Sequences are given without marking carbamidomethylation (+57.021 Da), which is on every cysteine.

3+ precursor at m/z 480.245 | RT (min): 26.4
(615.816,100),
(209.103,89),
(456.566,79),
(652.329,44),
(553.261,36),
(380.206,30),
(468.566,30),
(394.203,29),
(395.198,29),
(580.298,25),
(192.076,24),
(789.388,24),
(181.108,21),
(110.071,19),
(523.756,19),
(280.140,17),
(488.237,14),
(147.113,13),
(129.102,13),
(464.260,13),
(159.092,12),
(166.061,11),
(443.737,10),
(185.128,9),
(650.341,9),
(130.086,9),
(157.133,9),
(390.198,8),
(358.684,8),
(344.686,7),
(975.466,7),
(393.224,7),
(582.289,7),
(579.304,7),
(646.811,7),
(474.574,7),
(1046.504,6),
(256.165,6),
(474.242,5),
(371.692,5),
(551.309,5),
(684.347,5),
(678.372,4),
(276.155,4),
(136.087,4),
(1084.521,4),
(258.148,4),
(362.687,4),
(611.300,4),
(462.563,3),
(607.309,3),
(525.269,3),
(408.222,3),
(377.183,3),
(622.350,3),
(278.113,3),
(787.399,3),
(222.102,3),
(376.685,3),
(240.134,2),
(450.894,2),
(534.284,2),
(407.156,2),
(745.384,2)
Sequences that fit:
1) AHALAWHVYNEK	99%
PTMs: none | Matched intensity: 81% | Order not shown by the fragments: none
Interpreted peaks: 147.11 -> y1; 276.16 -> y2; 390.20 -> y3; 553.26 -> y4; 652.33 -> y5; 789.39 -> y6; 395.20 -> y6^2; 975.47 -> y7; 488.24 -> y7^2; 1046.50 -> y8; 523.76 -> y8^2; 580.30 -> y9^2; 615.82 -> y10^2; 684.35 -> y11^2; 456.57 -> y11^3; 209.10 -> b2; 280.14 -> b3; 393.22 -> b4; 464.26 -> b5; 650.34 -> b6; 787.40 -> b7; 394.20 -> b7^2; 443.74 -> b8^2; 525.27 -> b9^2; 582.29 -> b10^2; 646.81 -> b11^2; 129.10 -> y1-H2O; 130.09 -> y1-NH3; 258.15 -> y2-H2O; 607.31 -> y10-NH3^2; 181.11 -> a2; 622.35 -> a6; 474.24 -> parent-H2O^3; 474.57 -> parent-NH3^3; 157.13 -> int AL-CO; 185.13 -> int AL; 256.17 -> int ALA; 278.11 -> int YN; 377.18 -> int VYN; 407.16 -> int YNE; 110.07 -> Imm-H; 159.09 -> Imm-W

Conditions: Sample conditions: run type: standard. Peptides were fragmented with HCD. Material: synthetic peptides.